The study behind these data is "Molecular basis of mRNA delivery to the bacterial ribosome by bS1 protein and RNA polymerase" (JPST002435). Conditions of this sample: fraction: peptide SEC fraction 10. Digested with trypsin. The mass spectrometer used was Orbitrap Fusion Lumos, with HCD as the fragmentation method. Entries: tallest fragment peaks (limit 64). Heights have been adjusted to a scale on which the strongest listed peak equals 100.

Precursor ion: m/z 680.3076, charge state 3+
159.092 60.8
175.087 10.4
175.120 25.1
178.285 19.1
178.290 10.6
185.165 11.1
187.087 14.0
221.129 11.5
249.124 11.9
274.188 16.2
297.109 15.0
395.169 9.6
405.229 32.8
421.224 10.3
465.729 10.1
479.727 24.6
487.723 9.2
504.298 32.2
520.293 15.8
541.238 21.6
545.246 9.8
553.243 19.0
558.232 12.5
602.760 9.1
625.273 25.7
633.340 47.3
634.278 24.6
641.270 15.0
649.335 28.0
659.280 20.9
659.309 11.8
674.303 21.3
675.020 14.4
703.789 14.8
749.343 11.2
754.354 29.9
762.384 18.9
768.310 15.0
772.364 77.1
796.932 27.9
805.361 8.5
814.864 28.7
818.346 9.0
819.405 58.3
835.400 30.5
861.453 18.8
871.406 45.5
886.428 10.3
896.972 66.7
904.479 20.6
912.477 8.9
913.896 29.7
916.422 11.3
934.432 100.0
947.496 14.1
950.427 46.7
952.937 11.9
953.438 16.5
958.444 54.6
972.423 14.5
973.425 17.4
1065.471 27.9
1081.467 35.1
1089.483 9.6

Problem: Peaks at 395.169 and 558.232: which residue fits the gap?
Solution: The spacing comes out at 163.063. That corresponds to tyrosine (Y), residue mass 163.063.

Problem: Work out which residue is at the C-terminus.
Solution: That is arginine (R).

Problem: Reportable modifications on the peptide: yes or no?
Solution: Yes, this peptide has oxidation on M9.

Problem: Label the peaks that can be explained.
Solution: imm. W 159.092, y1 175.120, y2 274.188, b4 395.169, y3 405.229, b8^2 479.727, y4 504.298, y9^2 541.238, b9^2 553.243, b5 558.232, y10-H2O^2 625.273, y5 633.340, y10^2 634.278, b6-H2O 641.270, b6 659.280, prec-H2O^3 674.303, b12^2 703.789, b7-H2O 754.354, y6 762.384, b13^2 768.310, b7 772.364, y7 819.405, y8-H2O 916.422, y8 934.432, b8 958.444, y9 1081.467

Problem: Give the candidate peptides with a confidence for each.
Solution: AGHEYTLWM[+15.9949]DGEEVMVR, high, 99%

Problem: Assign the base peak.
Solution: m/z 934.432: y8, the last 8 residues (DGEEVMVR), charge 1+.

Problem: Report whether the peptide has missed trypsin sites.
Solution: No missed cleavages.

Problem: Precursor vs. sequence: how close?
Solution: The deviation from the calculated m/z of 680.3048 is +4.2 ppm.

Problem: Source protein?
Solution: UPF0231 protein YacL (yacL, P0A8E6), residues 59 to 75.